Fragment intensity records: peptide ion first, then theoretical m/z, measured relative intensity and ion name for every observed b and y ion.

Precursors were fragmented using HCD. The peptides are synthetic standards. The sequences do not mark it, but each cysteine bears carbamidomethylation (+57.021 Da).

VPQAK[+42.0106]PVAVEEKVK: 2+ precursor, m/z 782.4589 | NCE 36
• 147.113 = 13 y1
• 197.128 = 20 b2
• 246.181 = 8 y2
• 325.187 = 12 b3
• 374.276 = 6 y3
• 396.224 = 25 b4
• 503.319 = 17 y4
• 566.330 = 22 b5
• 632.361 = 14 y5
• 731.430 = 13 y6
• 732.925 = 16 y13(2+)
• 762.451 = 5 b7
• 802.467 = 18 y7
• 833.488 = 6 b8
• 901.535 = 6 y8
• 998.588 = 100 y9
• 1168.694 = 21 y10
• 1239.731 = 25 y11

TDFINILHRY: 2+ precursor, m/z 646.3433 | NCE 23
• 182.081 = 2 y1
• 217.082 = 13 b2
• 338.182 = 26 y2
• 364.150 = 46 b3
• 408.230 = 4 y6(2+)
• 464.772 = 12 y7(2+)
• 475.241 = 43 y3
• 477.234 = 12 b4
• 538.306 = 100 y8(2+)
• 555.806 = 51 b9(2+)
• 588.325 = 54 y4
• 591.277 = 16 b5
• 595.819 = 11 y9(2+)
• 701.409 = 17 y5
• 704.361 = 27 b6
• 815.452 = 71 y6
• 817.445 = 11 b7
• 928.536 = 22 y7
• 954.504 = 17 b8
• 1075.605 = 9 y8

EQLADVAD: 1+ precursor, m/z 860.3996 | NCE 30
• 205.082 = 12 y2
• 258.108 = 100 b2
• 304.150 = 5 y3
• 371.193 = 45 b3
• 442.230 = 13 b4
• 490.214 = 5 y5
• 557.257 = 31 b5
• 656.325 = 23 b6

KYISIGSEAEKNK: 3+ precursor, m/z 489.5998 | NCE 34
• 147.113 = 19 y1
• 195.129 = 4 y3(2+)
• 259.650 = 2 y4(2+)
• 261.156 = 48 y2
• 292.166 = 15 b2
• 295.169 = 28 y5(2+)
• 359.690 = 9 y6(2+)
• 375.213 = 4 b7(2+)
• 389.251 = 43 y3
• 403.206 = 26 y7(2+)
• 405.250 = 24 b3
• 431.717 = 44 y8(2+)
• 475.253 = 17 b9(2+)
• 488.259 = 26 y9(2+)
• 492.282 = 70 b4
• 518.293 = 46 y4
• 531.775 = 52 y10(2+)
• 588.317 = 35 y11(2+)
• 589.330 = 100 y5
• 605.366 = 19 b5
• 660.843 = 6 b12(2+)
• 662.387 = 26 b6
• 669.849 = 28 y12(2+)
• 718.373 = 30 y6
• 749.419 = 15 b7
• 805.405 = 31 y7
• 862.427 = 93 y8
• 878.462 = 13 b8
• 949.499 = 4 b9
• 975.511 = 15 y9
• 1062.543 = 50 y10
• 1078.542 = 4 b10

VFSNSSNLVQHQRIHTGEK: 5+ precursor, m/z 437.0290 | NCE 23
• 147.113 = 16 y1
• 247.144 = 31 b2
• 333.177 = 3 y3
• 334.176 = 12 b3
• 369.200 = 5 y9(3+)
• 411.886 = 14 y10(3+)
• 434.225 = 11 y4
• 444.909 = 90 y11(3+)
• 448.219 = 7 b4
• 482.604 = 90 y12(3+)
• 484.767 = 16 y8(2+)
• 520.618 = 100 y13(3+)
• 535.251 = 13 b5
• 549.629 = 40 y14(3+)
• 553.297 = 34 y9(2+)
• 571.283 = 4 y5
• 578.640 = 28 y15(3+)
• 616.654 = 13 y16(3+)
• 616.987 = 4 b16(3+)
• 617.326 = 55 y10(2+)
• 645.665 = 9 y17(3+)
• 666.860 = 59 y11(2+)
• 723.402 = 9 y12(2+)
• 736.326 = 3 b7
• 780.424 = 4 y13(2+)